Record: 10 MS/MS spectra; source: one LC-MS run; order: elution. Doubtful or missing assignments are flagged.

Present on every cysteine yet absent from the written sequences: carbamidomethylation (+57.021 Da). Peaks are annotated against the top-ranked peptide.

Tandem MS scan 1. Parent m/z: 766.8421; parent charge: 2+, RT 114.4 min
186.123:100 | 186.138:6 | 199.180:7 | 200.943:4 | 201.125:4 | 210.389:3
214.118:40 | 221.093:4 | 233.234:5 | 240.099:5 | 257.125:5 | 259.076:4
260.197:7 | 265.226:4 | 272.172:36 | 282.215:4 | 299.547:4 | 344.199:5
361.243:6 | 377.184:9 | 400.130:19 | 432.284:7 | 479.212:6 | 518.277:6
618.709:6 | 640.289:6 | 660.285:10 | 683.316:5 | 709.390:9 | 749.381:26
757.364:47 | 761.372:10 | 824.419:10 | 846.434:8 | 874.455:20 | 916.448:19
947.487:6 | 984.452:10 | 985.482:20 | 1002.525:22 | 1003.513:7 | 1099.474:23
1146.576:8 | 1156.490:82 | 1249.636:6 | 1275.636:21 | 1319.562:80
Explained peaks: {"y2": 260.197, "y3": 361.243, "y4": 432.284, "y6": 709.390, "y7": 824.419, "y8": 984.452, "y9": 1099.474, "y10": 1156.490, "y11": 1319.562, "y11²⁺": 660.285, "b2": 214.118, "b3": 377.184, "a2": 186.123, "YG internal": 221.093}
Top candidate: NVYGDCDNYATLK (99%)
Cleavages seen: 9 of 12

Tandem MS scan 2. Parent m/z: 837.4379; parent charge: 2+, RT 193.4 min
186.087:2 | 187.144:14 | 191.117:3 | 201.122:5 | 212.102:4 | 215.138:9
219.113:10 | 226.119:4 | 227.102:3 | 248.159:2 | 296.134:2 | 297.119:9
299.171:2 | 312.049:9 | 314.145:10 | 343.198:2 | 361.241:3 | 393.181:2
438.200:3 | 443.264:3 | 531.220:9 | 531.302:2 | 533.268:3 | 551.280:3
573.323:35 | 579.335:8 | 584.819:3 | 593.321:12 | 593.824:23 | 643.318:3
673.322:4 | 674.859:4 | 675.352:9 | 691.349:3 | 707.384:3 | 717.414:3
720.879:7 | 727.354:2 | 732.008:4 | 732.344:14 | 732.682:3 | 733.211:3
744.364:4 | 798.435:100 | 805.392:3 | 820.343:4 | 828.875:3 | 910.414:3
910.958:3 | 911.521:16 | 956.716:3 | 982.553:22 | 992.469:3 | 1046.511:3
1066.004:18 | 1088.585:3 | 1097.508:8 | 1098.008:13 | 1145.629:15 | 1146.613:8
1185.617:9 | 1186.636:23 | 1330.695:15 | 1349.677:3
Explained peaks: {"y2": 248.159, "y3": 361.241, "y5": 573.323, "y7": 798.435, "y8": 911.521, "y9": 982.553, "y10": 1145.629, "y12": 1330.695, "b2": 215.138, "b3": 343.198, "b6": 691.349, "y13-H2O²⁺": 720.879, "b6-H2O": 673.322, "b7-H2O": 744.364, "a2": 187.144, "QG internal": 186.087, "PQ internal": 226.119, "IQG internal": 299.171, "QGQ internal": 314.145, "PQPD internal": 438.200, "PQPDL internal": 551.280}
Top candidate: TIQGQYAIPQPDLTK picked at isotope +1 (90%)
Cleavages seen: 9 of 14

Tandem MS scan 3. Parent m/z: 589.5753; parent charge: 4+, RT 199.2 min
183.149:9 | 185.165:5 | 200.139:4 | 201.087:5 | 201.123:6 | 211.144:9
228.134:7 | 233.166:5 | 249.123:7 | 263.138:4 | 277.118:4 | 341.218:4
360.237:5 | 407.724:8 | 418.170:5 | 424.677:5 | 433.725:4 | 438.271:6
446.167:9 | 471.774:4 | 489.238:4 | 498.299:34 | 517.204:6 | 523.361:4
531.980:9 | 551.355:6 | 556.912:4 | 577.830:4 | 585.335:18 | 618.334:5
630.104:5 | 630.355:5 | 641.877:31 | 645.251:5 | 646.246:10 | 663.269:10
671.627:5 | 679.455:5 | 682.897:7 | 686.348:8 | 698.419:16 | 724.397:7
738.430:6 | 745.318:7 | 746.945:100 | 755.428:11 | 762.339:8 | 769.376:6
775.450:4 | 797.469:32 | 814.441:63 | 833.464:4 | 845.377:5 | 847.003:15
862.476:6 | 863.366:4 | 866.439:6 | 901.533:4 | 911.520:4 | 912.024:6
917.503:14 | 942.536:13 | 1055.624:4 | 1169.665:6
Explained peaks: {"y3": 360.237, "y7": 814.441, "y7²⁺": 407.724, "y8": 942.536, "y8²⁺": 471.774, "y9": 1055.624, "y10": 1169.665, "y10²⁺": 585.335, "y11²⁺": 641.877, "y12²⁺": 698.419, "y13²⁺": 746.945, "y13³⁺": 498.299, "y14²⁺": 797.469, "y14³⁺": 531.980, "y15²⁺": 847.003, "y16²⁺": 911.520, "b7": 663.269, "b8": 762.339, "y13-NH3²⁺": 738.430, "b5-NH3": 446.167, "b6-NH3": 517.204, "b7-NH3": 646.246, "b8-NH3": 745.318, "b9-H2O": 845.377, "PL-CO internal": 183.149, "LN-CO internal": 200.139, "AE internal": 201.087, "VT internal": 201.123, "PL internal": 211.144, "LN internal": 228.134, "LLN internal": 341.218, "PLLN internal": 438.271, "PLLNL internal": 551.355, "y16²⁺ isotope": 912.024}
Top candidate: AGYGNAEVTPLLNLKPVEEGRK (99%)
Cleavages seen: 11 of 21

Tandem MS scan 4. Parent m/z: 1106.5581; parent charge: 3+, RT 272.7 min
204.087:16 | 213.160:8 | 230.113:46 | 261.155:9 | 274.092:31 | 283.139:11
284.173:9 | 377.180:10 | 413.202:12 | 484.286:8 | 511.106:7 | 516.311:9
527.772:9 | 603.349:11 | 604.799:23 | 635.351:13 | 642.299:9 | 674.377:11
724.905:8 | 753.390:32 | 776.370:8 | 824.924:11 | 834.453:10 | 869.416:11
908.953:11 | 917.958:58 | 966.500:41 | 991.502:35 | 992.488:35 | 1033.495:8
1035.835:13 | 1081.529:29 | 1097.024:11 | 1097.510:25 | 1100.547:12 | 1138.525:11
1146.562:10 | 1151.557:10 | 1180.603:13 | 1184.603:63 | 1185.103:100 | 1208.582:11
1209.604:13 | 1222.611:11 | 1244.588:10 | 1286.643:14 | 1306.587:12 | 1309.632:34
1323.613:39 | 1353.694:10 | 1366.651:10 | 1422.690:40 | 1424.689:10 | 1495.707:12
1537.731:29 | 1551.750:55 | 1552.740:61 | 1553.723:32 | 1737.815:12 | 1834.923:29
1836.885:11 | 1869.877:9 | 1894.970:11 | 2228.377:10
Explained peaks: {"y5": 516.311, "y6": 603.349, "y7": 674.377, "y11": 1151.557, "y12": 1208.582, "y12²⁺": 604.799, "y13": 1323.613, "y14": 1422.690, "y15": 1551.750, "y15²⁺": 776.370, "y17": 1737.815, "y17²⁺": 869.416, "y30²⁺": 1552.740, "b2": 213.160, "b14²⁺": 724.905, "b18": 1894.970, "y13-NH3": 1306.587, "b16-H2O²⁺": 824.924, "precursor-NH3³⁺": 1100.547}
Top candidate: LVSQTGPVHAPIFTMSVEVDGNSFEASGPSKK picked at isotope +1 (70%); alternatively [Carbamyl]-M[Oxidation]PKVHWLRTQFPSLDIEVDGGVGPDTVHK (20%)

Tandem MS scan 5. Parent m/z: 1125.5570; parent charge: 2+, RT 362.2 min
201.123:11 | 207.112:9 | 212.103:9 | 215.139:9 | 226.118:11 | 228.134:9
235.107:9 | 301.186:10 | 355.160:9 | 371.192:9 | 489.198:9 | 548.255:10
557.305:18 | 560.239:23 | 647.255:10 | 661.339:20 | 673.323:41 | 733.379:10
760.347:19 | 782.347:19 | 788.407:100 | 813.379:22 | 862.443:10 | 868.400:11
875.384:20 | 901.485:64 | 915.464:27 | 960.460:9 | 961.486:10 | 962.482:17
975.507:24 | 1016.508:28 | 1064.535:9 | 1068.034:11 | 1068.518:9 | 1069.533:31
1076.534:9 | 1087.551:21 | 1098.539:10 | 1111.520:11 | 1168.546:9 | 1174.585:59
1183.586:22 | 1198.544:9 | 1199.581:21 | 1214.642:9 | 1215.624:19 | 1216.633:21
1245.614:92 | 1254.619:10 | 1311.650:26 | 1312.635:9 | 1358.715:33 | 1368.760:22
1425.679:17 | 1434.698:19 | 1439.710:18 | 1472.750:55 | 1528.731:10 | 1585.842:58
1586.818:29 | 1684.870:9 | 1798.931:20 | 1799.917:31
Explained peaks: {"y7": 788.407, "y8": 901.485, "y9": 1016.508, "y10": 1087.551, "y11": 1174.585, "y12": 1245.614, "y13": 1358.715, "y14": 1472.750, "y15": 1585.842, "y16": 1684.870, "b11": 1076.534, "y10-H2O": 1069.533, "b7-H2O": 647.255, "b8-H2O": 760.347, "b9-NH3": 875.384, "PN internal": 212.103, "LN internal": 228.134}
Top candidate: FGGCGSVLNIASADLPNTGRPF (90%)
Cleavages seen: 10 of 21

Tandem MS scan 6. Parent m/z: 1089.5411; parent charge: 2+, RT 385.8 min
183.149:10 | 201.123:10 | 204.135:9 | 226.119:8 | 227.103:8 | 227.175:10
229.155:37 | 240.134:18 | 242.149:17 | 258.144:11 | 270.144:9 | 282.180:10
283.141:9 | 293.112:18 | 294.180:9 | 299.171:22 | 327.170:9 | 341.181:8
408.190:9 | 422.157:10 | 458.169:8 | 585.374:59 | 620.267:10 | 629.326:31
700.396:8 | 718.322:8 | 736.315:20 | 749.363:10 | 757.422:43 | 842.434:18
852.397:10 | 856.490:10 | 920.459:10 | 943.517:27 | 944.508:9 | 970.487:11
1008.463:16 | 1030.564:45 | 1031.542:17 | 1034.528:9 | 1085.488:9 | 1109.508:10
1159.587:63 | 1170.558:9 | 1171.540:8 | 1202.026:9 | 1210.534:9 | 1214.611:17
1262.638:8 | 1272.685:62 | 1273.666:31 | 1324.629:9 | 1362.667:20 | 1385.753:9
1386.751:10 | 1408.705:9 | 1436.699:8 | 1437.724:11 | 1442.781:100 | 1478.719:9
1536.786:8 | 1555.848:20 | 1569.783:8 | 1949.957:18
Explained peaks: {"y2": 229.155, "y5": 585.374, "y6": 700.396, "y7": 757.422, "y8": 856.490, "y9": 943.517, "y10": 1030.564, "y11": 1159.587, "y12": 1272.685, "y13": 1385.753, "y14": 1442.781, "y15": 1555.848, "b2": 293.112, "b3": 422.157, "b6": 736.315, "b14": 1478.719, "b18": 1949.957, "LL internal": 227.175, "y13 isotope": 1386.751}
Top candidate: YEESNLGLLESSVGDSRLPL (99%)
Cleavages seen: 14 of 19

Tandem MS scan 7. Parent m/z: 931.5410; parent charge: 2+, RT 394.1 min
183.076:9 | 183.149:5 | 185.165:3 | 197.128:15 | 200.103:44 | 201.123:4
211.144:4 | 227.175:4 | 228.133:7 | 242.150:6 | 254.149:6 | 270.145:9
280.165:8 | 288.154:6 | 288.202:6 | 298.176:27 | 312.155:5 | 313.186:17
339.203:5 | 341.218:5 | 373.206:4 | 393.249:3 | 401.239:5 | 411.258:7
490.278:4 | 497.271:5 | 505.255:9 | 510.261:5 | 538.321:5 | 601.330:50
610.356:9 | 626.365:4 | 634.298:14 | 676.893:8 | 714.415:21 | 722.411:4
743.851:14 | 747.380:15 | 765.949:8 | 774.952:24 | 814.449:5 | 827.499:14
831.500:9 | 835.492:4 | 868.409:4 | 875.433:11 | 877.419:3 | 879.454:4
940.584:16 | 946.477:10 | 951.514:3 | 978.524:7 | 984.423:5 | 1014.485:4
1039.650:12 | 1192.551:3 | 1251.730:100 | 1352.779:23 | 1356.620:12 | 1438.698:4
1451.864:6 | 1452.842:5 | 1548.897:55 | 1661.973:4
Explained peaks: {"y2": 288.202, "y5": 601.330, "y6": 714.415, "y7": 827.499, "y8": 940.584, "y9": 1039.650, "y11": 1251.730, "y11²⁺": 626.365, "y12": 1352.779, "y12²⁺": 676.893, "y14": 1548.897, "y14²⁺": 774.952, "y15": 1661.973, "y15²⁺": 831.500, "b2": 200.103, "b3": 313.186, "b6": 610.356, "y14-H2O²⁺": 765.949, "b2-NH3": 183.076, "LP-CO internal": 183.149, "PV internal": 197.128, "VT internal": 201.123, "LP internal": 211.144, "LI internal": 227.175, "QL internal": 242.150, "PVT-H2O internal": 280.165, "PVT internal": 298.176, "PDV internal": 312.155, "QLP internal": 339.203, "LPVT internal": 411.258, "PDVLI internal": 538.321}
Top candidate: AQLPVTPDVLIIPSELR picked at isotope +1 (90%)
Cleavages seen: 10 of 16

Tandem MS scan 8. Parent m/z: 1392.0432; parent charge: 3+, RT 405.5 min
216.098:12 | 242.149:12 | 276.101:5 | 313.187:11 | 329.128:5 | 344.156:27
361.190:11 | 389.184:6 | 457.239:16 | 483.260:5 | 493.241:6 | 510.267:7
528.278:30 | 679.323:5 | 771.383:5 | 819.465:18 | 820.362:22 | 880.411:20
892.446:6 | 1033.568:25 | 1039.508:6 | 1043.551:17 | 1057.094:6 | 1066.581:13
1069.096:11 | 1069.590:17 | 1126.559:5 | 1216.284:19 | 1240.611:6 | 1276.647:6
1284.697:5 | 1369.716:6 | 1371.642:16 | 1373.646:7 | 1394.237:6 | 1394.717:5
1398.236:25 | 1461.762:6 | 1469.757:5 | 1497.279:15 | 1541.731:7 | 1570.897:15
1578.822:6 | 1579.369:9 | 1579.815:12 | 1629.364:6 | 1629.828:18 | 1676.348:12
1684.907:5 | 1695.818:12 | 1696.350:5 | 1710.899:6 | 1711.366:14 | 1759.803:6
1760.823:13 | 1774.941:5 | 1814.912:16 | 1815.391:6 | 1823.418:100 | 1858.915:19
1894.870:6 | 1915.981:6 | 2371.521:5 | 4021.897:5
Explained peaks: {"y7": 819.465, "y19²⁺": 1033.568, "y20²⁺": 1069.096, "y27²⁺": 1461.762, "y28²⁺": 1497.279, "y29²⁺": 1578.822, "y30²⁺": 1629.364, "y31²⁺": 1710.899, "y33²⁺": 1823.418, "y34²⁺": 1858.915, "b2": 216.098, "b3": 344.156, "b4": 457.239, "b5": 528.278, "y33-NH3²⁺": 1814.912, "b5-H2O": 510.267, "QL internal": 242.149, "QLA internal": 313.187, "PQY internal": 389.184, "y20²⁺ isotope": 1069.590}
Top candidate: SQQLAPQYTYAQGGQQTWAPERPLVGVNGLDVTSLRPF picked at isotope +1 (85%)
Cleavages seen: 12 of 37

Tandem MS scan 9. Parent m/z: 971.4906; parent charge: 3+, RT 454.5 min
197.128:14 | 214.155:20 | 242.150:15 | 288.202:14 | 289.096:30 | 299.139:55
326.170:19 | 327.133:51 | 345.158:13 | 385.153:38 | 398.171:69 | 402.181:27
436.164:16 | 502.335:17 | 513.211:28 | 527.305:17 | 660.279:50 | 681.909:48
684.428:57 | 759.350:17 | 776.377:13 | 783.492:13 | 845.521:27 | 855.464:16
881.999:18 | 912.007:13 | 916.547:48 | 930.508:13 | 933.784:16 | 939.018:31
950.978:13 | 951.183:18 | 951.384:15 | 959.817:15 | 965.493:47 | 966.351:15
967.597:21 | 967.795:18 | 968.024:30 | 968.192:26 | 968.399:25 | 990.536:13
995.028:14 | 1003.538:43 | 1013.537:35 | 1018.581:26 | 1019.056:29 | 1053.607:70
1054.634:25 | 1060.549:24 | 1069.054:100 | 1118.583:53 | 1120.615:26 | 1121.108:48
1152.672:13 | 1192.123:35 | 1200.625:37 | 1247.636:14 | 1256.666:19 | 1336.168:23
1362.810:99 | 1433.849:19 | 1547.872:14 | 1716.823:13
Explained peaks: {"y2": 288.202, "y4": 502.335, "y8": 916.547, "y9": 1053.607, "y9²⁺": 527.305, "y10": 1152.672, "y12": 1362.810, "y12²⁺": 681.909, "y13": 1433.849, "y16²⁺": 881.999, "y17²⁺": 939.018, "y18²⁺": 1003.538, "y19²⁺": 1069.054, "y20²⁺": 1118.583, "y21²⁺": 1192.123, "y23²⁺": 1336.168, "b2": 242.150, "b3": 402.181, "b6": 776.377, "y17-NH3²⁺": 930.508, "y18-NH3²⁺": 995.028, "y19-NH3²⁺": 1060.549, "y22-NH3²⁺": 1247.636, "b3-NH3": 385.153, "b4-NH3": 513.211, "b5-NH3": 660.279, "b6-NH3": 759.350, "a2": 214.155, "precursor-H2O³⁺": 965.493, "CQ internal": 289.096, "CQF internal": 436.164}
Top candidate: QLCQFVMENSQNAPLVHATLETLLR (99%)
Cleavages seen: 15 of 24

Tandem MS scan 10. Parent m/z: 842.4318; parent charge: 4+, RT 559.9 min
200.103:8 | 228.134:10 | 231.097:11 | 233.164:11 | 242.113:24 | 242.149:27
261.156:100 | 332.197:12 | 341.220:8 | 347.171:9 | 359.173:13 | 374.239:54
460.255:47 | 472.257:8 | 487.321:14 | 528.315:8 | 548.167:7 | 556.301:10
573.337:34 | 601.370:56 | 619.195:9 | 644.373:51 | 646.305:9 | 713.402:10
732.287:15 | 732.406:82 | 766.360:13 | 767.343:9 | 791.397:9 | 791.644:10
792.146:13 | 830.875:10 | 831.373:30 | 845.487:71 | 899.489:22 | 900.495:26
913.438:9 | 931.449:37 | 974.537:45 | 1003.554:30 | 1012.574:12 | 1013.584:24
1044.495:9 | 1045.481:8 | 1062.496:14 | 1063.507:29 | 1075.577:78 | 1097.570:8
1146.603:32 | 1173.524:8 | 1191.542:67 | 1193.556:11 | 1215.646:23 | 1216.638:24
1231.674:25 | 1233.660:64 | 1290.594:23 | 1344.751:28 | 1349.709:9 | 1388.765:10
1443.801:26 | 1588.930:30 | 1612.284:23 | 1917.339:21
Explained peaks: {"y2": 261.156, "y3": 374.239, "y4": 487.321, "y5": 601.370, "y6": 732.406, "y7": 845.487, "y8": 974.537, "y9": 1075.577, "y10": 1146.603, "y11": 1233.660, "y11-H2O": 1215.646, "y11-NH3": 1216.638, "y17-H2O²⁺": 931.449, "AQ internal": 200.103, "NI internal": 228.134, "TE internal": 231.097, "QL internal": 242.149, "LFA internal": 332.197, "NIL internal": 341.220, "FAQ internal": 347.171, "LMN internal": 359.173, "LFAQ internal": 460.255, "LMNI internal": 472.257}
Top candidate: VRQFRRLFAQLAGDDMEVSATELMNILNK picked at isotope +1 (45%); alternatively VRQFRRLFAQ[Deamidated]LAGDDMEVSATELMNILNK (25%); alternatively VRQ[Deamidated]FRRLFAQLAGDDMEVSATELMNILNK (15%)

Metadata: Source species: Homo sapiens. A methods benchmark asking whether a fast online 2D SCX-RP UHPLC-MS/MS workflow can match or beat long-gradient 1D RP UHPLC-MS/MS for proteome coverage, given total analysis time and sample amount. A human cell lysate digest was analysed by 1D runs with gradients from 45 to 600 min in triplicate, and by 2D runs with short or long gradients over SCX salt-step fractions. Tandem mass spectra were obtained by HCD.